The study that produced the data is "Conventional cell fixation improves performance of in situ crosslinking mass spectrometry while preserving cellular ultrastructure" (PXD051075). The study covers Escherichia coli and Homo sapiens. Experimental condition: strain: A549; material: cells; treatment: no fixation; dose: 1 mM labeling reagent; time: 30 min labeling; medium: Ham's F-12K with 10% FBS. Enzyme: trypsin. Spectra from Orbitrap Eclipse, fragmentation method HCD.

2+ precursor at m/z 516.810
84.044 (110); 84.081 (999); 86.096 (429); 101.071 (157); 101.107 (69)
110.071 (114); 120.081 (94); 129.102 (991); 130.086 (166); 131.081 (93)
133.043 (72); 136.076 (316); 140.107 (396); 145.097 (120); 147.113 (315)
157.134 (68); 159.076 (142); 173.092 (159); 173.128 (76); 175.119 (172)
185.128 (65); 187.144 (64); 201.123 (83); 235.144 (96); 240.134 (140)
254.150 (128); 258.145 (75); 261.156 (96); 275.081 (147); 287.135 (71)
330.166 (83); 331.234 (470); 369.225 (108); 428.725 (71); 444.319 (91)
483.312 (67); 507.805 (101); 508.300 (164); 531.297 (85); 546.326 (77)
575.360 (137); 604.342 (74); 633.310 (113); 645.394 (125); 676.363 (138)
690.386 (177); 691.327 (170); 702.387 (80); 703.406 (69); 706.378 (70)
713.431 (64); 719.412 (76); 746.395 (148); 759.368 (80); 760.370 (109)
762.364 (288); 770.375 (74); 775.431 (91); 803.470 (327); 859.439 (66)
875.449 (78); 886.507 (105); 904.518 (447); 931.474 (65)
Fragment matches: imm(K-17) = 84.081, y1-18 = 129.102, y2 = 331.234, y7 = 904.518, imm(L/I) = 86.096, y6 = 803.470, y1 = 147.113, y5 = 690.386, y1-17 = 130.086, precursor-17^2 = 508.300, y4 = 575.360, b7 = 886.507, precursor-18^2 = 507.805, y3 = 444.319, int(TLD) = 330.166, b6 = 702.387, a1 = 101.107
Proposed peptide: KTLDMIK(+56.03)K
Estimated confidence: 90%
Other possibilities: none close
Molecular formula: C46H85N11O13S; Calculated mass: 1031.6049 Da; Cleavages seen: 7 of 7; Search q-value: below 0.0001; Neutral mass: 1031.605 Da; Residues the ladder does not order: none